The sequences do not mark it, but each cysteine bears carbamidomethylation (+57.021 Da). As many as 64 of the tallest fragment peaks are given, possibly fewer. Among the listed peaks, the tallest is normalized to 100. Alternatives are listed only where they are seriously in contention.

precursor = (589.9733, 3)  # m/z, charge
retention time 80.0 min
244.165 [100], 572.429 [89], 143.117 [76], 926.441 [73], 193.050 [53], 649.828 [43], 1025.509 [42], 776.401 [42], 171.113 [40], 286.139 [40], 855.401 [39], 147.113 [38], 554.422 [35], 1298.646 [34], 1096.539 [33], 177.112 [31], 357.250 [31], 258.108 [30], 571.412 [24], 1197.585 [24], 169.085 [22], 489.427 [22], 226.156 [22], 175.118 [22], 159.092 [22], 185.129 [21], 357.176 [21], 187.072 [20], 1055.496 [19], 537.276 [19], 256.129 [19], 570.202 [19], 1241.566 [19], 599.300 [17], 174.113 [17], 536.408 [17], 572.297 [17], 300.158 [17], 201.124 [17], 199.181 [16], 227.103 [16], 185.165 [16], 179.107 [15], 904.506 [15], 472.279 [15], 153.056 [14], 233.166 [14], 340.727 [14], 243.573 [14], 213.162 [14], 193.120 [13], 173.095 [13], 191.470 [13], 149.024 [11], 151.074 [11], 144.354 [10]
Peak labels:
147.11	y1 +K
244.17	y2 +P
357.25	y3 +L
472.28	y4 +D
855.40	y7 +HMD
926.44	y8 +A
1025.51	y9 +V
1096.54	y10 +A
1197.59	y11 +T
599.30	y11(2+)
1298.65	y12 +T
649.83	y12(2+)
171.11	b2 +VA
286.14	b3 +D
357.18	b4 +A
226.16	y2-18
143.12	a2
185.13	int. AL
187.07	int. AD
258.11	int. ADA
Putative IDs:
* VADALTTAVAHMDDLPK, 0.99
Modified residues: none | Elemental formula: C76H126N20O26S | Calculated monoisotopic mass: 1766.8873 Da | Intensity explained: 50% | Cleavages seen: 13 of 16 | Stretches of unproven order: V1-A2, H11-D13

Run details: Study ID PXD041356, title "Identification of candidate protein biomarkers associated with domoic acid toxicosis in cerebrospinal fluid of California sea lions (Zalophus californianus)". Organism of origin: Zalophus californianus. Conditions of this sample: material: cerebrospinal fluid; setting: stranded animals in rehabilitation, collected post-mortem. The proteins were cleaved with trypsin. The peptides were measured on Orbitrap Fusion Lumos.